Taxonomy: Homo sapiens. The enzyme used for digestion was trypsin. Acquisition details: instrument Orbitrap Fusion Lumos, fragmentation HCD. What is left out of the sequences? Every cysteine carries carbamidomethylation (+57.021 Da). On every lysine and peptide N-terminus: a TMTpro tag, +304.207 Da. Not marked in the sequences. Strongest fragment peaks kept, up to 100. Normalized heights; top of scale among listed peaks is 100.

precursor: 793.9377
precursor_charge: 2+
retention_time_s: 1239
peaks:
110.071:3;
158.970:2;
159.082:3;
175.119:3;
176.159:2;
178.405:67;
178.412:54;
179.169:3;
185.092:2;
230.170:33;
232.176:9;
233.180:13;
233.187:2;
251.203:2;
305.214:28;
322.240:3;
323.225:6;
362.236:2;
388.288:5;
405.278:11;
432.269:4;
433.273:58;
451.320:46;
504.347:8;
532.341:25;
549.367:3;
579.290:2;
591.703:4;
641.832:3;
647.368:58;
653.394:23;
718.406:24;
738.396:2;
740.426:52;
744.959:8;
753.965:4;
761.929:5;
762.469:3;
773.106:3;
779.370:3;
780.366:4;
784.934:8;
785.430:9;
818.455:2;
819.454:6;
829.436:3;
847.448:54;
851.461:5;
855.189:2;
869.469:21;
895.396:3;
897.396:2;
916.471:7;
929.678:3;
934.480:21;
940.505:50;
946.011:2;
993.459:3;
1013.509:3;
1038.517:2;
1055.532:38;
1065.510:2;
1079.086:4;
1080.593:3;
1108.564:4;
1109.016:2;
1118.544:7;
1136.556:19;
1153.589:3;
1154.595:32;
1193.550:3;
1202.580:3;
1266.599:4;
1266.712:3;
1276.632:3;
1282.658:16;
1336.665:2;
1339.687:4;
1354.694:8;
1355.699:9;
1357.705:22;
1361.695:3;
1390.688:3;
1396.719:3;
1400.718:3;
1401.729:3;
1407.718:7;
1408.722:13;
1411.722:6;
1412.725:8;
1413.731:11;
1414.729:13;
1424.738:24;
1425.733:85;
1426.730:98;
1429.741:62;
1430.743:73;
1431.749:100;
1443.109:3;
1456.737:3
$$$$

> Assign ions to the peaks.
451.320	y1+
653.394	y2+
740.426	y3+
869.469	y4+
940.505	y5+
1055.532	y6+
1154.595	y7+
433.273	b1+
532.341	b2+
647.368	b3+
718.406	b4+
847.448	b5+
934.480	b6+
1136.556	b7+
851.461	y4-H2O+
829.436	b5-H2O+
916.471	b6-H2O+
1118.544	b7-H2O+
405.278	a1+
504.347	a2+
819.454	a5+
1108.564	a7+
784.934	precursor-H2O++
785.430	precursor-NH3++
305.214	cleaved tag

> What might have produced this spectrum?
QVDAESW(+15.99)K (prob. 0.90)

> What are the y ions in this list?
y1, y2, y3, y4, y5, y6 and y7.